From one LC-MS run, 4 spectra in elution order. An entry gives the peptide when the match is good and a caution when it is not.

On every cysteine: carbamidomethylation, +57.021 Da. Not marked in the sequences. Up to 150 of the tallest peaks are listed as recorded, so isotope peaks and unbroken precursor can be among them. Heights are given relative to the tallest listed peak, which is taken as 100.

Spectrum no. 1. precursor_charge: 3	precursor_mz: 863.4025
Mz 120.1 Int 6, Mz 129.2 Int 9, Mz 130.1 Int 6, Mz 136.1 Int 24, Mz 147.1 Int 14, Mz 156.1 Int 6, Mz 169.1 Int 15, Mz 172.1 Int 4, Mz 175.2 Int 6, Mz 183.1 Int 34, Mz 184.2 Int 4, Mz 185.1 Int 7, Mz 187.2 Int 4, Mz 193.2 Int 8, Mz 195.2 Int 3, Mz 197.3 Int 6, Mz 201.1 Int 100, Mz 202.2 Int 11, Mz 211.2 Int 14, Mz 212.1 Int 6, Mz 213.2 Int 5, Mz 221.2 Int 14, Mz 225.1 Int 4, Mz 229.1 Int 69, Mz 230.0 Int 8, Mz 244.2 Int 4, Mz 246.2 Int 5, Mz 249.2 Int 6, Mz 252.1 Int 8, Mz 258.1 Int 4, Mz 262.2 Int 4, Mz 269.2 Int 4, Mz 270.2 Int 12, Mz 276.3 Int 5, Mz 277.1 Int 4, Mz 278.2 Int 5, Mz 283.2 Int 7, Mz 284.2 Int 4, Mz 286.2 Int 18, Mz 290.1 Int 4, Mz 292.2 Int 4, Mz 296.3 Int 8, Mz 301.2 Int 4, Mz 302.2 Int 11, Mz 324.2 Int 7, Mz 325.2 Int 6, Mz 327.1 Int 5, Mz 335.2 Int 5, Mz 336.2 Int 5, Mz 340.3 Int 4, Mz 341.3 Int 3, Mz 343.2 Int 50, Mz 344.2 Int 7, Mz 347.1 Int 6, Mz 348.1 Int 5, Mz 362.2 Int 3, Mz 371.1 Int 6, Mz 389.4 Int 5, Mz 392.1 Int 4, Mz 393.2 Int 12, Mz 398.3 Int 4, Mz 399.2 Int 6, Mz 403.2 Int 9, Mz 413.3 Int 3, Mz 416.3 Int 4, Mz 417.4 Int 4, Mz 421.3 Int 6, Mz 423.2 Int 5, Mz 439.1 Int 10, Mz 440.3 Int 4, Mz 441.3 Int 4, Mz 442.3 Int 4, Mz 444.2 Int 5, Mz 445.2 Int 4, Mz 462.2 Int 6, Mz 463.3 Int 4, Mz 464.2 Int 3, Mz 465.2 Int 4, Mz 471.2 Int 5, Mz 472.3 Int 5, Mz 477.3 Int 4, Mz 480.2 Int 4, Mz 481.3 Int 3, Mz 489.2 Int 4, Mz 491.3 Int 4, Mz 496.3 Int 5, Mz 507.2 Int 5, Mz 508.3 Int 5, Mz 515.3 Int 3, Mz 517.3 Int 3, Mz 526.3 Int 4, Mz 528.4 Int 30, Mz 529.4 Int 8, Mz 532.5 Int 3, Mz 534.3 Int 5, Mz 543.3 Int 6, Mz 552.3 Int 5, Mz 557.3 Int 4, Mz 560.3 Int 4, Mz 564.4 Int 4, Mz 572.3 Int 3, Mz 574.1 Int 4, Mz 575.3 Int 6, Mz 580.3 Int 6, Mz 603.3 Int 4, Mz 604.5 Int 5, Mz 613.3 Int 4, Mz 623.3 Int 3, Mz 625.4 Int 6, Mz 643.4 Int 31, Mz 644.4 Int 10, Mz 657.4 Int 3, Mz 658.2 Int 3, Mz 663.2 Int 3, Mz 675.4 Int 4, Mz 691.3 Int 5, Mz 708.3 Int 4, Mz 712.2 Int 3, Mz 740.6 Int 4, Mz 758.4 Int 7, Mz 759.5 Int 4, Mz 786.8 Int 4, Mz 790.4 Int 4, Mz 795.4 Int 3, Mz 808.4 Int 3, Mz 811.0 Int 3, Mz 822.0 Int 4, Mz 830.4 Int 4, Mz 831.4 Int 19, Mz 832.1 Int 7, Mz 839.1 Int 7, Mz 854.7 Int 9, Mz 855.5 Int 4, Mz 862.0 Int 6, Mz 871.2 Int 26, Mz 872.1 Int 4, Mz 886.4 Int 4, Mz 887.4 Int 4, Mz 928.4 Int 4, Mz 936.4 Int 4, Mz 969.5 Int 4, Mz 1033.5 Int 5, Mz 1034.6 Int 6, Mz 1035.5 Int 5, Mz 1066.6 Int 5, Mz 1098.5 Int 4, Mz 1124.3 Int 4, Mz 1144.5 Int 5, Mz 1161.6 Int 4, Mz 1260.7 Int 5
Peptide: EVIDGYGNPATFYQM(ox)QDN(deam)GKPVK
Estimated probability: 0.98
Matched intensity: 38%; Neutral mass: 2587.186 Da; Stretches of unproven order: E1-V2, I3-N8, P9-Y13, G19-K20
Explained peaks: 147.1 [y1], 246.2 [y2], 343.2 [y3], 528.4 [y5], 643.4 [y6], 758.4 [y7], 886.4 [y8], 1033.5 [y9], 1161.6 [y10], 871.2 [y15²⁺], 229.1 [b2], 211.2 [b2-H2O], 830.4 [b8-H2O], 831.4 [b8-NH3], 201.1 [a2], 120.1 [immonium F], 136.1 [immonium Y], 529.4 [y5 iso1], 644.4 [y6 iso1], 759.5 [y7 iso1]

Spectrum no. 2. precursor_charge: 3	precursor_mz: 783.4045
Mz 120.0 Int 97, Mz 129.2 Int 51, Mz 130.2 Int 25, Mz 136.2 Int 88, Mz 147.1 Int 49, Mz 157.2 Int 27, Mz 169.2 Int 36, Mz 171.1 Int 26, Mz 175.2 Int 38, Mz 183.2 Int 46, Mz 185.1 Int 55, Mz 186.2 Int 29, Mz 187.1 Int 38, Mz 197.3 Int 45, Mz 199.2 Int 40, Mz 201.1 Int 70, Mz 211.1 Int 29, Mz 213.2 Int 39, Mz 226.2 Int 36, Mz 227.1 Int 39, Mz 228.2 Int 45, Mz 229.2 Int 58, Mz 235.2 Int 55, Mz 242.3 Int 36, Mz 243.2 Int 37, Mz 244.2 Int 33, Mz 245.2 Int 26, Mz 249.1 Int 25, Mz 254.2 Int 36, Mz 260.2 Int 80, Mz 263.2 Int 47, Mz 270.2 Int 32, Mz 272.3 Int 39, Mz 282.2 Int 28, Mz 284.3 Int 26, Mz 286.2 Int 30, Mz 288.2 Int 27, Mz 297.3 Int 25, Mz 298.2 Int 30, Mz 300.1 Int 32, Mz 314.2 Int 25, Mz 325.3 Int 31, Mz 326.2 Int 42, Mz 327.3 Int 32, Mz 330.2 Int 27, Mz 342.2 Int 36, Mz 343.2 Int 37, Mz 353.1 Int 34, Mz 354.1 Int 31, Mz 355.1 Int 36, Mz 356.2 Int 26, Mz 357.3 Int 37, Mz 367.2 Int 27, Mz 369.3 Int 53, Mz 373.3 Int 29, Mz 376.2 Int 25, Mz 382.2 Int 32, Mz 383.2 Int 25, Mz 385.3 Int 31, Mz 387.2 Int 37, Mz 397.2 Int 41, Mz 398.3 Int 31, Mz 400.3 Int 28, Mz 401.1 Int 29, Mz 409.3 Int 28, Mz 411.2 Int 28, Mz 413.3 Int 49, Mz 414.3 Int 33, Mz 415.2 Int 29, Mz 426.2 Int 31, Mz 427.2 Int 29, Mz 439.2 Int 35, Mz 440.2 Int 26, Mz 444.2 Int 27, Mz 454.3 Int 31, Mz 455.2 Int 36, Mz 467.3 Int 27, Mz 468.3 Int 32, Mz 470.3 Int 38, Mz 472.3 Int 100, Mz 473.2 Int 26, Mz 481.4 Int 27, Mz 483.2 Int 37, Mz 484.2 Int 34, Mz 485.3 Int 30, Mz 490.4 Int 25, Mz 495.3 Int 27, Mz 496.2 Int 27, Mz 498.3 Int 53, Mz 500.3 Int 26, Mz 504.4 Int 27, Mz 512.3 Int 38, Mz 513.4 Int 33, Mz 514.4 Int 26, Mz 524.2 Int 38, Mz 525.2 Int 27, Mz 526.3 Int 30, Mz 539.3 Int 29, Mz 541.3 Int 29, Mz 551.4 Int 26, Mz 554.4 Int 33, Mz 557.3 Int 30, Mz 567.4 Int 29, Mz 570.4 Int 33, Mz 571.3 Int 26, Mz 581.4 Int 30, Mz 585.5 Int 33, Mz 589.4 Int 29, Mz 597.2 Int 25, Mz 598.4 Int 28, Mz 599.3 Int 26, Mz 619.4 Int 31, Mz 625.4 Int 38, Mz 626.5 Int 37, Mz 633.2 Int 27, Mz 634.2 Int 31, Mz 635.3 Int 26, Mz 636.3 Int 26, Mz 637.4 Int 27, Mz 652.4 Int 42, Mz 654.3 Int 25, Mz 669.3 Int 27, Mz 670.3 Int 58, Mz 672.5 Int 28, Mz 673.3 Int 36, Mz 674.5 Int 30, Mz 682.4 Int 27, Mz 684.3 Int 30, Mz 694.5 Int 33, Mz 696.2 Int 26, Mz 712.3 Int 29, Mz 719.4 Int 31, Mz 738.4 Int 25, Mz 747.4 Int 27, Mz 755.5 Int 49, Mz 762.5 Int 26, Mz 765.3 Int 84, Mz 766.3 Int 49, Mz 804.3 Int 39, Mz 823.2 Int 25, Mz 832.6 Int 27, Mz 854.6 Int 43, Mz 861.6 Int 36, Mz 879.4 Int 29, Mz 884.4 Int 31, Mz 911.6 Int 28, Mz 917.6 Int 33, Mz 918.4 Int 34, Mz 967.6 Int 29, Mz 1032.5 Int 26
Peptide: GAVGDILGYFFDAHGEIIPDIK via the M+1 peak
Estimated probability: 0.90
Matched intensity: 13%; Neutral mass: 2347.192 Da (M+1 peak); Stretches of unproven order: G1-V3, D5-L7, G8-I17, P19-D20
Explained peaks: 147.1 [y1], 260.2 [y2], 472.3 [y4], 585.5 [y5], 861.6 [y15²⁺], 1032.5 [y18²⁺], 228.2 [b3], 242.3 [y2-H2O], 567.4 [y5-H2O], 495.3 [b6-H2O], 598.4 [a7], 120.0 [immonium F], 136.2 [immonium Y], 473.2 [y4 iso1]

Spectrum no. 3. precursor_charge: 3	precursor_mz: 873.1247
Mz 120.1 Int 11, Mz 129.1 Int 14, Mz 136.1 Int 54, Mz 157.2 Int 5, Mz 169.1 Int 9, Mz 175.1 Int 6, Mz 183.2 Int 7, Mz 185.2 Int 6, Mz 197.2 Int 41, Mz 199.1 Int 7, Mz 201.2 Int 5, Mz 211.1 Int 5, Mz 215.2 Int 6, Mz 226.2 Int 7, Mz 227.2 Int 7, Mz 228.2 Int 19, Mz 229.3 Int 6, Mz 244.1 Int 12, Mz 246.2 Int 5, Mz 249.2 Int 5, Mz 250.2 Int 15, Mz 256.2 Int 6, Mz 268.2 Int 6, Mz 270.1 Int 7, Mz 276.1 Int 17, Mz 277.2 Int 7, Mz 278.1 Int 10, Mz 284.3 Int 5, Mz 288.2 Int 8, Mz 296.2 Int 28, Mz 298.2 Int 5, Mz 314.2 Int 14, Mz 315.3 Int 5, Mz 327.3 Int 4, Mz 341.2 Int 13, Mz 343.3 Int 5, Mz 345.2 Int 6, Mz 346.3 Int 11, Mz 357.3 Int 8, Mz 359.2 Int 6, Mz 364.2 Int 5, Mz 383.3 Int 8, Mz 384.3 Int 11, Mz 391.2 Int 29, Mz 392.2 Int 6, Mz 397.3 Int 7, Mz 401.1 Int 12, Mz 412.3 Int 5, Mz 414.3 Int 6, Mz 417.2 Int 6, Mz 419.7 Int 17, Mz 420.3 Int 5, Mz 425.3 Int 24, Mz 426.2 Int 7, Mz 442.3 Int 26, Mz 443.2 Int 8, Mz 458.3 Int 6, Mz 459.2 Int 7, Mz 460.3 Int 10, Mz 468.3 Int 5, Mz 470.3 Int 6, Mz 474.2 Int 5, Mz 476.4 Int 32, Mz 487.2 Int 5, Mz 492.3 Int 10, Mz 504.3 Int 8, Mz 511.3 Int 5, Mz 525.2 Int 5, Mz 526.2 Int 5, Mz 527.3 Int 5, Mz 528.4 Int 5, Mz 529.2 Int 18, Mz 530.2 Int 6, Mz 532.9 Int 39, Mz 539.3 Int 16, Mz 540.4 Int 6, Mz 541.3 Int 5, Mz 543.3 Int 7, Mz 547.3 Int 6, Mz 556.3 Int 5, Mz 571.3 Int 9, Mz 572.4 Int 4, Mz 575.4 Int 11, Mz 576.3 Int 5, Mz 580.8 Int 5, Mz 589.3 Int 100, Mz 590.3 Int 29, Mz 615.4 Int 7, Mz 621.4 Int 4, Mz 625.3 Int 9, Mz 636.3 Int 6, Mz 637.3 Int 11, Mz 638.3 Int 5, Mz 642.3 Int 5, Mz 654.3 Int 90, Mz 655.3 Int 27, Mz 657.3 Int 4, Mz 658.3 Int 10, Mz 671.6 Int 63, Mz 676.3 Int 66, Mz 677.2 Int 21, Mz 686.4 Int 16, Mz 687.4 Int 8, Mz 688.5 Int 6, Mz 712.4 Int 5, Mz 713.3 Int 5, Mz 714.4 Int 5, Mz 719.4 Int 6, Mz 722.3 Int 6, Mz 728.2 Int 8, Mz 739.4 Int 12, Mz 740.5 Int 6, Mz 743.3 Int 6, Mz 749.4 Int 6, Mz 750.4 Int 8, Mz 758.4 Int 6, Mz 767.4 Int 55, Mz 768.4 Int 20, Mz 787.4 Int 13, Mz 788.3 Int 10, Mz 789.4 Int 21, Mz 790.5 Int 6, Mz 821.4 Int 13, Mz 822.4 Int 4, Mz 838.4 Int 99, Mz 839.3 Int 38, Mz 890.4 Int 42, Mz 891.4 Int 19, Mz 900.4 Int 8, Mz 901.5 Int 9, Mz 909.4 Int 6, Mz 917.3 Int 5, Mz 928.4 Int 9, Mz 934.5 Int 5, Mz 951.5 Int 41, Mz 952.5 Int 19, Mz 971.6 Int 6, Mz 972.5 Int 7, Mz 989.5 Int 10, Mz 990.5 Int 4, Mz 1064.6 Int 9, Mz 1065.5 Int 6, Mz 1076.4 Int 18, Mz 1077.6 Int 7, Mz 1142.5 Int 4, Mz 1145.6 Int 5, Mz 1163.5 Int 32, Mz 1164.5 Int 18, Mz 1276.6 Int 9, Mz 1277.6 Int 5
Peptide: (+26)-LGVENDIALLNYLSSVTLSPTDKE
Estimated probability: 0.80
Neutral mass: 2616.352 Da
Explained peaks: 276.1 [y2], 391.2 [y3], 492.3 [y4], 589.3 [y5], 676.3 [y6], 789.4 [y7], 890.4 [y8], 989.5 [y9], 1076.4 [y10], 1163.5 [y11], 1276.6 [y12], 197.2 [b2], 296.2 [b3], 425.3 [b4], 539.3 [b5], 654.3 [b6], 767.4 [b7], 838.4 [b8], 951.5 [b9], 476.4 [b9²⁺], 1064.6 [b10], 532.9 [b10²⁺], 671.6 [b12²⁺], 474.2 [y4-H2O], 658.3 [y6-H2O], 1145.6 [y11-H2O], 278.1 [b3-H2O], 637.3 [b6-NH3], 749.4 [b7-H2O], 821.4 [b8-NH3], 169.1 [a2], 268.2 [a3], 739.4 [a7], 136.1 [immonium Y], 392.2 [y3 iso1], 426.2 [b4 iso1], 540.4 [b5 iso1], 590.3 [y5 iso1], 638.3 [b6-NH3 iso1], 655.3 [b6 iso1], 677.2 [y6 iso1], 768.4 [b7 iso1], 790.5 [y7 iso1], 822.4 [b8-NH3 iso1], 839.3 [b8 iso1], 891.4 [y8 iso1], 952.5 [b9 iso1], 990.5 [y9 iso1], 1065.5 [b10 iso1], 1077.6 [y10 iso1], 1164.5 [y11 iso1], 1277.6 [y12 iso1]

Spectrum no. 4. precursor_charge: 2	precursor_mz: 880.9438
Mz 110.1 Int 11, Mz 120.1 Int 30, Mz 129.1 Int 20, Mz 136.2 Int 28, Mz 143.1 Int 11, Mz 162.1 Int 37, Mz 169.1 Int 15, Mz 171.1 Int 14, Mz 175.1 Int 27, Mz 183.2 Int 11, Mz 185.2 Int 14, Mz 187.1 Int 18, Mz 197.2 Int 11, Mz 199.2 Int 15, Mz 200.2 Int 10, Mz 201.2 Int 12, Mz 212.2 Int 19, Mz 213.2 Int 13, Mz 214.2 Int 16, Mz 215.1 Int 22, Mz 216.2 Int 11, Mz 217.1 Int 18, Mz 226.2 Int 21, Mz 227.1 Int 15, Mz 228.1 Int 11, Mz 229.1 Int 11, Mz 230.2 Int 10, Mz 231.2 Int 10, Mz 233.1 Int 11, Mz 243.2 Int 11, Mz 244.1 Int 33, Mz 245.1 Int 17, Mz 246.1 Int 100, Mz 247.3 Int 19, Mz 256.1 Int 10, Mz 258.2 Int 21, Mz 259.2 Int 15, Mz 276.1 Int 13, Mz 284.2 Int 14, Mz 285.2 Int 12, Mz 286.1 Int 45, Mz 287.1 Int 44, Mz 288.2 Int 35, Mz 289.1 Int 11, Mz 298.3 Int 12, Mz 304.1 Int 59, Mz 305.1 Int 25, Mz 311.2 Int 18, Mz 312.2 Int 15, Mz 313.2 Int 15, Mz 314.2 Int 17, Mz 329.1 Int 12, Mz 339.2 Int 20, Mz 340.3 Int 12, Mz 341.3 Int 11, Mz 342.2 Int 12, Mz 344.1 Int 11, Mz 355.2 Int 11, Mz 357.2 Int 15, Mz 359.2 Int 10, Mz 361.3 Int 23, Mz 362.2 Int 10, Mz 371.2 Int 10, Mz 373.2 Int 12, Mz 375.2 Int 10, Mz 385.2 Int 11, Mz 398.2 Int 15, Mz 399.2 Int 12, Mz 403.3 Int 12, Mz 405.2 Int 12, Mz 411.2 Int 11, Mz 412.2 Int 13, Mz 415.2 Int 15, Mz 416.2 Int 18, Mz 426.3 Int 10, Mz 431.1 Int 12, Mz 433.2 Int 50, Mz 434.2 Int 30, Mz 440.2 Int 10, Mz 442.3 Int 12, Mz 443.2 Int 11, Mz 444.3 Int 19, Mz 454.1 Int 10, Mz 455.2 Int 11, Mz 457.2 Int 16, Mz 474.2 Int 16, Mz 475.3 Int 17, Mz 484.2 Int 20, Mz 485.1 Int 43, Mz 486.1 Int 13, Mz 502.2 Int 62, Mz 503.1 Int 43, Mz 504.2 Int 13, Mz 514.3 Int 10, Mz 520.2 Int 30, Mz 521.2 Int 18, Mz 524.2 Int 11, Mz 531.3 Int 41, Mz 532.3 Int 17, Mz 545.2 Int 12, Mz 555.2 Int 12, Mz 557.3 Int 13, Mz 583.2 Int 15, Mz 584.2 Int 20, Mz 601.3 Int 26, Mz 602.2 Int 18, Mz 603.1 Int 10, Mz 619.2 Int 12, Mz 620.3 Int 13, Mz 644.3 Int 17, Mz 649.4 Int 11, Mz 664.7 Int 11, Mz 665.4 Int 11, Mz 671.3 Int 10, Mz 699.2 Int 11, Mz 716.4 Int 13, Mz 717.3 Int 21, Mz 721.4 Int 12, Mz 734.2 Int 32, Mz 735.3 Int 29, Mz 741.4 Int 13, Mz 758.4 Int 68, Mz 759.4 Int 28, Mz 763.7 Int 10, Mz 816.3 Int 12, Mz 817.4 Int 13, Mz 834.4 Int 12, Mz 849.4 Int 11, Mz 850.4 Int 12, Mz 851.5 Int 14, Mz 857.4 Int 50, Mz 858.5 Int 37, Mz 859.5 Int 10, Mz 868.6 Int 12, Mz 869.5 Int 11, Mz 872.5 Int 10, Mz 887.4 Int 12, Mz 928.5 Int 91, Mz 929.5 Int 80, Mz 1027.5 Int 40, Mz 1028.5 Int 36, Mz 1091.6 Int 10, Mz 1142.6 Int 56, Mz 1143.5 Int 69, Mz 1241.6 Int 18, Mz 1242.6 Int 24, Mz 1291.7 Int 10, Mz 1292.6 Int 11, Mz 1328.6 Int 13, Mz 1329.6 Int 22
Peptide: unidentified
Neutral mass: 1759.873 Da

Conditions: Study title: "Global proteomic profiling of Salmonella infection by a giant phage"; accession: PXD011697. Species sampled: Salmonella phage SPN3US. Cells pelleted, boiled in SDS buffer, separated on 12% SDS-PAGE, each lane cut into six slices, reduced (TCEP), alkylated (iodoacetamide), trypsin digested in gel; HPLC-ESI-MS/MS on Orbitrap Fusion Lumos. The digestion used trypsin. The measurements were made on Orbitrap Fusion Lumos. MS2 resolution: low (0.5 m/z tolerance).